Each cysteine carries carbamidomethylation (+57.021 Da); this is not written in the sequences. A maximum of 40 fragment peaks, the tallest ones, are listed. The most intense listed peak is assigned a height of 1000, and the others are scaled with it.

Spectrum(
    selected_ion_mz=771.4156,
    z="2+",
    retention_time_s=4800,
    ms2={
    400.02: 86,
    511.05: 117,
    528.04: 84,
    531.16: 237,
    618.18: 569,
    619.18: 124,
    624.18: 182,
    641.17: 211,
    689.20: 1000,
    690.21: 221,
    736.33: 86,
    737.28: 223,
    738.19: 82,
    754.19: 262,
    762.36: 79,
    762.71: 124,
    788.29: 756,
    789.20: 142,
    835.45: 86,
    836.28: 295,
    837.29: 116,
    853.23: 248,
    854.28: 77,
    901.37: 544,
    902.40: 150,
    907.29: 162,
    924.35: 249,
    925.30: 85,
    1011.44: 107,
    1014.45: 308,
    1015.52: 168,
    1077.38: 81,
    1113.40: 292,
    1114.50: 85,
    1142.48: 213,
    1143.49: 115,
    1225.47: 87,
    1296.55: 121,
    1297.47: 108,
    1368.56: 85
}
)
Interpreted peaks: [(400.02, "b4"), (511.05, "b5-NH3"), (528.04, "b5"), (531.16, "y5"), (618.18, "y6"), (619.18, "y6 isotope"), (624.18, "b6-NH3"), (641.17, "b6"), (689.20, "y7"), (690.21, "y7 isotope"), (736.33, "b7-H2O"), (737.28, "b7-NH3"), (738.19, "b7-NH3 isotope"), (754.19, "b7"), (762.36, "precursor-H2O++"), (788.29, "y8"), (789.20, "y8 isotope"), (836.28, "b8-NH3"), (837.29, "b8-NH3 isotope"), (853.23, "b8"), (854.28, "b8 isotope"), (901.37, "y9"), (902.40, "y9 isotope"), (907.29, "b9-NH3"), (924.35, "b9"), (925.30, "b9 isotope"), (1011.44, "b10"), (1014.45, "y10"), (1015.52, "y10 isotope"), (1142.48, "y11"), (1143.49, "y11 isotope"), (1225.47, "b12"), (1296.55, "b13"), (1297.47, "b13 isotope")]
Suggested sequence: DGNLQLLVASDVAAR
Chance of being right: 99%
Mods: none | Theoretical neutral mass: 1540.8209 Da | Explained intensity: 91% | Bonds covered: 9 of 14 | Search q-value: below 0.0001 | Residues the ladder does not order: D1-L4, D11-V12, A14-R15

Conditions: The sample originates from Rhizobium cf. leguminosarum. Recorded for this sample: material: whole cell lysate; treatment: sulfoquinovose. The protein sample was treated with trypsin for digestion. Precursors were fragmented using CID; instrument: LTQ Orbitrap Elite. Fragments were measured at unit resolution, so match them within 0.5 m/z.